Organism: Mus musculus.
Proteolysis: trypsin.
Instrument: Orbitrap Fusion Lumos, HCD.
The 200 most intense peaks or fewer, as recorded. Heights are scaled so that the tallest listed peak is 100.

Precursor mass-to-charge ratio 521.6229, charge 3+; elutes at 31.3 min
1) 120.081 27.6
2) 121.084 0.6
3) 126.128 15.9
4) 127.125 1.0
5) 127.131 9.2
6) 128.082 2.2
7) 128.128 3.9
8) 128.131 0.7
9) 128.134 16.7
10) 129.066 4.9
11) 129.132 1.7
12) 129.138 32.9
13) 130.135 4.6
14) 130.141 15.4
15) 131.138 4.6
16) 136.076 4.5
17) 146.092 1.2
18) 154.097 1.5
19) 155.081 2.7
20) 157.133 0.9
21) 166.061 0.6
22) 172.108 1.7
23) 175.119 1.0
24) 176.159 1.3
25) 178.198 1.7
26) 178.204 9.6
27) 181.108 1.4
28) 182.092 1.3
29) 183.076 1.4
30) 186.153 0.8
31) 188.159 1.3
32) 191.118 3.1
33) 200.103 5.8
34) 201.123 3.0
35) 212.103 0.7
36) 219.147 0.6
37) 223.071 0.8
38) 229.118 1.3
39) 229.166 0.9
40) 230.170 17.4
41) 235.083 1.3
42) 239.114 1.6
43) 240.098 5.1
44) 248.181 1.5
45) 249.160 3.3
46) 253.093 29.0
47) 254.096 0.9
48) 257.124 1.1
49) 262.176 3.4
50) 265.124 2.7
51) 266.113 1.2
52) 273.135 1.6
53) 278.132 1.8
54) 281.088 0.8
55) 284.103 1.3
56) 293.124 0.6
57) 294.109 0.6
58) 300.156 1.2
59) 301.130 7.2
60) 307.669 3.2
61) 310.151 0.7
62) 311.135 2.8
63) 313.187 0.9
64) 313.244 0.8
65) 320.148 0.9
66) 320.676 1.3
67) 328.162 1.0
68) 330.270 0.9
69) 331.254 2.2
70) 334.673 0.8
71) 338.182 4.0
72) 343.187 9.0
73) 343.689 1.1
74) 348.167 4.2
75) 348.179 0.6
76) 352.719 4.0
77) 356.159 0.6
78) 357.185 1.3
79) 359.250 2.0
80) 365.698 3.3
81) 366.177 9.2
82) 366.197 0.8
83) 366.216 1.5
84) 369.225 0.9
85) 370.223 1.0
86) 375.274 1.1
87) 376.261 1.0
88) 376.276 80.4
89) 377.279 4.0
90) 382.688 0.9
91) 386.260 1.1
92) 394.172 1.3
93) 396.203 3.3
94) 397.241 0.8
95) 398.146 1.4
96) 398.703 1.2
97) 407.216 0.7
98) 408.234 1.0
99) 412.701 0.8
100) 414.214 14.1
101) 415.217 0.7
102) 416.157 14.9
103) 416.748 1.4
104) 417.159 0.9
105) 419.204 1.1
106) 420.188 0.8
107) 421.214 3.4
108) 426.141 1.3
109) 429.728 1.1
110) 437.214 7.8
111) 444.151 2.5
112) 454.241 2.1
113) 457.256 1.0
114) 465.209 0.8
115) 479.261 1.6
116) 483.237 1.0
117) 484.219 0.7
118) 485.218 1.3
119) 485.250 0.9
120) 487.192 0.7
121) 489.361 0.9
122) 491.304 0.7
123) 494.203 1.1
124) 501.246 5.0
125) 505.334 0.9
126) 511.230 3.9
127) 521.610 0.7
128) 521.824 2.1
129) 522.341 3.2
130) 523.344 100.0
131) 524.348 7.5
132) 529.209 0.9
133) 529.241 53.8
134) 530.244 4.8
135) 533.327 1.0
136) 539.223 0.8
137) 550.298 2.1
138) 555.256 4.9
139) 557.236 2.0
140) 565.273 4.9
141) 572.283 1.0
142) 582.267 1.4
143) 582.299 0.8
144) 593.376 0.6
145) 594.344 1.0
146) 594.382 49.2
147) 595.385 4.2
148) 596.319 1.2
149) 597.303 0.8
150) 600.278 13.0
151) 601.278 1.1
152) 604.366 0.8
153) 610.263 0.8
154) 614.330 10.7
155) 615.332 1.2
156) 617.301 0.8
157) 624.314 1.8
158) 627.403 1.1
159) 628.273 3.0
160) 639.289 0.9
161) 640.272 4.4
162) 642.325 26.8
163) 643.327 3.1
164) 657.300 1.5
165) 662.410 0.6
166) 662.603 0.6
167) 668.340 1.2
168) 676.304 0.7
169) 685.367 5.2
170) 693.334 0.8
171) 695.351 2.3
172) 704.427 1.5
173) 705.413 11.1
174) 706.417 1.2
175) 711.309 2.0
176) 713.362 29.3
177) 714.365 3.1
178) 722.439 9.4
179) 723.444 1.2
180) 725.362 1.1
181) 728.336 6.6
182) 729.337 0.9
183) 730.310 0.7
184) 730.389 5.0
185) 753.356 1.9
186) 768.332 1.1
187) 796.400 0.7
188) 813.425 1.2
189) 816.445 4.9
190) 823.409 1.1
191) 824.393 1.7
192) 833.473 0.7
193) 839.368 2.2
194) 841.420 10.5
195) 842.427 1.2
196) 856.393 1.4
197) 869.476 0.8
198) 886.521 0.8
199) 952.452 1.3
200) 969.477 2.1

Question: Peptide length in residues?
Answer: Residue count: 11.

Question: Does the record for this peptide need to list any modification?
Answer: Yes. To report: a TMT 6/10/11-plex tag on K11.

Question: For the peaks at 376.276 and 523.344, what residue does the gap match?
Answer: The two peaks differ by 147.068; this matches phenylalanine (F), residue mass 147.068.

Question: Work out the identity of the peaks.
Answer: 376.276: y1, 523.344: y2, 262.176: y2²⁺, 594.382: y3, 722.439: y4, 414.214: b3, 529.241: b4, 265.124: b4²⁺, 642.325: b5, 713.362: b6, 357.185: b6²⁺, 841.420: b7, 421.214: b7²⁺, 969.477: b8, 359.250: y1-NH3, 505.334: y2-H2O, 704.427: y4-H2O, 705.413: y4-NH3, 833.473: y5-NH3, 396.203: b3-H2O, 511.230: b4-H2O, 624.314: b5-H2O, 695.351: b6-H2O, 348.179: b6-H2O²⁺, 823.409: b7-H2O, 824.393: b7-NH3, 412.701: b7-NH3²⁺, 952.452: b8-NH3, 249.160: a2, 501.246: a4, 614.330: a5, 685.367: a6, 813.425: a7, 172.108: internal-AQ-CO, 200.103: internal-AQ, 201.123: internal-DI-CO, 229.118: internal-DI, 253.093: internal-HD, 257.124: internal-QQ, 273.135: internal-YH-CO, 300.156: internal-DIA, 301.130: internal-YH, 313.187: internal-IAQ, 328.162: internal-AQQ, 366.177: internal-HDI, 416.157: internal-YHD, 437.214: internal-HDIA, 120.081: Imm-F, 136.076: Imm-Y, 230.170: cleaved tag, 126.128: tag reporter, 127.125: tag reporter, 127.131: tag reporter, 128.128: tag reporter, 128.131: tag reporter, 128.134: tag reporter, 129.132: tag reporter, 129.138: tag reporter, 130.135: tag reporter, 130.141: tag reporter, 131.138: tag reporter, 121.084: Imm-F isotope, 254.096: internal-HD isotope, 377.279: y1 isotope, 415.217: b3 isotope, 417.159: internal-YHD isotope, 524.348: y2 isotope, 530.244: b4 isotope, 595.385: y3 isotope, 615.332: a5 isotope, 643.327: b5 isotope, 706.417: y4-NH3 isotope, 714.365: b6 isotope, 723.444: y4 isotope, 842.427: b7 isotope

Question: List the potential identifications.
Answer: LYHDIAQQAFK[+229.1629] [very high, 99%]

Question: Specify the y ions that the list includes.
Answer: y1, y2, y3 and y4.

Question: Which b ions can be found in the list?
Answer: b3, b4, b5, b6, b7 and b8.

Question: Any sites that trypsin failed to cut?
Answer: No missed sites.